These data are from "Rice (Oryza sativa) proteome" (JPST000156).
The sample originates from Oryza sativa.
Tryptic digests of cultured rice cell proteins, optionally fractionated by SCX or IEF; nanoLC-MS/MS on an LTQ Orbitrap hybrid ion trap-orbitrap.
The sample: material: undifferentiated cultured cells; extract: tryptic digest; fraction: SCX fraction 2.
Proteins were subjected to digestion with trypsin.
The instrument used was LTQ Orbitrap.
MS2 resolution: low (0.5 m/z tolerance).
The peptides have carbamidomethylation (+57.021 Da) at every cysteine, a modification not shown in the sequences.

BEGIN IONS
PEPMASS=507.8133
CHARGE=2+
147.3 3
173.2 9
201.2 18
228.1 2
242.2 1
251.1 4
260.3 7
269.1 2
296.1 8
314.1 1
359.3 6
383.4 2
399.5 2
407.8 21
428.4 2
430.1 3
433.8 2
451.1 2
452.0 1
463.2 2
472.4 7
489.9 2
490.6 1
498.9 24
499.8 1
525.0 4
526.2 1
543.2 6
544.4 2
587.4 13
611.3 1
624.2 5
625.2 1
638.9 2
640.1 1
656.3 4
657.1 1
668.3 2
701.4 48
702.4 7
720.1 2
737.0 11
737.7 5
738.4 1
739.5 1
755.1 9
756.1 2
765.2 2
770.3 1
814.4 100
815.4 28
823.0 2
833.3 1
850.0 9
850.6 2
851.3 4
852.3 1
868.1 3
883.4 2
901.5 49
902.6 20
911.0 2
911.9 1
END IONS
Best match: ISINDLVIK [almost certain, 99%]
PTMs: none
Formula: C46H83N11O14
Calculated monoisotopic mass: 1013.6121 Da
Intensity explained: 79%
Bond coverage: 8 of 8
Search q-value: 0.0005
Observed mass: 1013.612 Da
Order not fixed by the main ion series: none
Peaks accounted for:
147.3	y1
173.2	a2
201.2	b2
260.3	y2
296.1	b3-H2O
359.3	y3
407.8	y7²⁺
472.4	y4
498.9	precursor-H2O²⁺
543.2	b5
587.4	y5
656.3	b6
657.1	b6 13C
701.4	y6
702.4	y6 13C
814.4	y7
815.4	y7 13C
851.3	b8-NH3
852.3	b8-NH3 13C
883.4	y8-H2O
901.5	y8
902.6	y8 13C